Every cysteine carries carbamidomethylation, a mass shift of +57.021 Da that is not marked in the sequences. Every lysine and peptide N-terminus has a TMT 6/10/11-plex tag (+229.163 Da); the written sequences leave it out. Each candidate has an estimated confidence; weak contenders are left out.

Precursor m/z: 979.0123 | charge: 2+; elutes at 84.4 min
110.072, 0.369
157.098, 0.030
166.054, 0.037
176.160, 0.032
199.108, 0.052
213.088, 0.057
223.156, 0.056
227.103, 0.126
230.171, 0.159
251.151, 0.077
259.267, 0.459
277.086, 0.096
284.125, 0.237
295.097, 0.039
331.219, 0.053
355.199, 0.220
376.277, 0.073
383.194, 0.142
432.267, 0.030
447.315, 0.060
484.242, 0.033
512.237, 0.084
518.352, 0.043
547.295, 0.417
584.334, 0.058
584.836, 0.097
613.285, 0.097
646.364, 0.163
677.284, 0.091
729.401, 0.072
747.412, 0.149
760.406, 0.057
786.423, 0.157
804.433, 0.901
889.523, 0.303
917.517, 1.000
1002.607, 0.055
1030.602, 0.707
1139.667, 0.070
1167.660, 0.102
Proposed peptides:
  TTDVTGIIHLPEGVEM(+15.99) [secure, 99%]
Chemical formula: C82[13C]4H142N19[15N]O29S; Calculated mass: 1956.0077 Da; Precursor mass error: +1.2 ppm; Bond coverage: 12 of 15; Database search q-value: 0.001; Source protein: Elongation factor Tu (tuf, P33166); Residues: 337-352; Taxon: Bacillus subtilis; Precursor neutral mass: 1956.010 Da; Peptide ends: one end was not made by the enzyme
Assigned peaks: 917.517 -> b7; 804.433 -> b6; 1030.602 -> b8; 547.295 -> b3; 110.072 -> H immonium; 889.523 -> a7; 284.125 -> int. PEG; 646.364 -> b4; 230.171 -> cleaved tag; 786.423 -> b6-H2O; 747.412 -> b5; 383.194 -> int. PEGV; 227.103 -> int. PE; 1167.660 -> b9; 613.285 -> y6-CH4SO; 277.086 -> y2-H2O; 677.284 -> y6; 512.237 -> int. PEGVE; 251.151 -> int. IH; 729.401 -> b5-H2O; 1139.667 -> a9; 584.334 -> b9 2+; 223.156 -> int. IH-CO; 1002.607 -> a8; 331.219 -> b1; 199.108 -> int. PE-CO; 295.097 -> y2; 166.054 -> y1; 432.267 -> b2; 157.098 -> int. GV

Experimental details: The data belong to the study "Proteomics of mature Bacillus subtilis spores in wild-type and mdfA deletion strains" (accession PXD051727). The specimen is from Bacillus subtilis PY79. Sample details: strain: PY79; material: mature spores; extract: high pH reversed-phase peptide fraction; fraction: 3. Enzyme: trypsin. The experiment used Orbitrap Fusion as its mass spectrometer.